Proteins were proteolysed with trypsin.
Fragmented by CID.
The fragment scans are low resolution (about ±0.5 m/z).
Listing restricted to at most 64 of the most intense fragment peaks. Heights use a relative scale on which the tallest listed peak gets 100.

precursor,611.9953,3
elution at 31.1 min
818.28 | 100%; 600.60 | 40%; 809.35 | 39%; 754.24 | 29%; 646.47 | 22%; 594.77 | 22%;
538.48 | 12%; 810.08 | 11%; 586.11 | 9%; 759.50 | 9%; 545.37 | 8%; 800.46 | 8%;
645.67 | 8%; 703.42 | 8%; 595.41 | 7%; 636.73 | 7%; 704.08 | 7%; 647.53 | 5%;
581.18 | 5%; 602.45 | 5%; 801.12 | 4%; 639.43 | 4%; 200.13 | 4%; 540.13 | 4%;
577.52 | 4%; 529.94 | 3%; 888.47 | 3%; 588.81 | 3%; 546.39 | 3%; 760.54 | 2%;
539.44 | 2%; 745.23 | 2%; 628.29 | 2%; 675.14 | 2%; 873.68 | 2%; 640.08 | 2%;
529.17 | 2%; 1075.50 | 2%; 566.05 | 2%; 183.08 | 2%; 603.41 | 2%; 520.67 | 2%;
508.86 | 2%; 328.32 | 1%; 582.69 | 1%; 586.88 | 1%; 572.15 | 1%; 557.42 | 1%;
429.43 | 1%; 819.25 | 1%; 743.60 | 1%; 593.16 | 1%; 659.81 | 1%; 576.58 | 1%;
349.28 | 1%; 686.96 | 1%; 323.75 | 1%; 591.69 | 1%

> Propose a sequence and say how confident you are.
AQQTGAFNKEITPVTTK (prob. 99%)

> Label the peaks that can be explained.
200.13 b(2); 538.48 b(10)++; 545.37 y(5); 546.39 y(5) M+1; 586.11 b(11)-H2O++; 594.77 b(11)++; 639.43 y(11)++; 646.47 y(6); 647.53 y(6) M+1; 675.14 y(12)++; 703.42 y(13)++; 754.24 y(14)++; 759.50 y(7); 760.54 y(7) M+1; 800.46 b(8)-H2O; 818.28 y(15)++ or b(8); 888.47 y(8); 1075.50 b(10)

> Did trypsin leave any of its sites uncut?
Missed cleavage count: 1; located after K9.

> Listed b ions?
b2, b10 and b11.

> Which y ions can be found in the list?
y5, y6, y7, y8, y11, y12, y13 and y14.

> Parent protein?
acetyl-CoA C-acetyltransferase (CGI_10007279, K1Q7U9), residues 215 to 231.